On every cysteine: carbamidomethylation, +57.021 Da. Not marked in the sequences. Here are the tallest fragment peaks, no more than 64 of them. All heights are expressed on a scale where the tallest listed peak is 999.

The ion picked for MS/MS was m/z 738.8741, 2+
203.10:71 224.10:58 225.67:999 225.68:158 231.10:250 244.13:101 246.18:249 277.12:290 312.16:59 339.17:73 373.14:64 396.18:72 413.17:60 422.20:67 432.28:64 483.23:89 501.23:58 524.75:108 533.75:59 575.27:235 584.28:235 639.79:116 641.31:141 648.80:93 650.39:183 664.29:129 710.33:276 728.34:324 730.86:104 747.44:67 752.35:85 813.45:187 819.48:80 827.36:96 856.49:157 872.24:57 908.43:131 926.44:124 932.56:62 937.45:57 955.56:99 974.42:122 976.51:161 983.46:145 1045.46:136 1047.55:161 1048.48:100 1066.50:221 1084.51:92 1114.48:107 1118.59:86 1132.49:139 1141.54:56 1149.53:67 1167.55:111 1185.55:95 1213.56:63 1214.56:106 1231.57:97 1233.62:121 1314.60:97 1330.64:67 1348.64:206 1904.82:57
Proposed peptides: {"KDDAAYYFASVVK": "99%"}
Monoisotopic mass: 1475.7296 Da | Explained intensity: 31% | Order not fixed by the main ion series: none
Peak labels: 246.18 = y_2; 432.28 = y_4; 650.39 = y_6; 813.45 = y_7; 976.51 = y_8; 1047.55 = y_9; 1118.59 = y_10; 1233.62 = y_11; 1348.64 = y_12; 244.13 = b_2; 501.23 = b_5; 664.29 = b_6; 827.36 = b_7; 974.42 = b_8; 1045.46 = b_9; 1132.49 = b_10; 1231.57 = b_11; 1330.64 = b_12; 413.17 = b_4-NH3; 1114.48 = b_10-H2O; 1213.56 = b_11-H2O; 373.14 = internal DDAA

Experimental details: Proteolytic enzyme: trypsin. Acquisition: HCD on Orbitrap Exploris 480.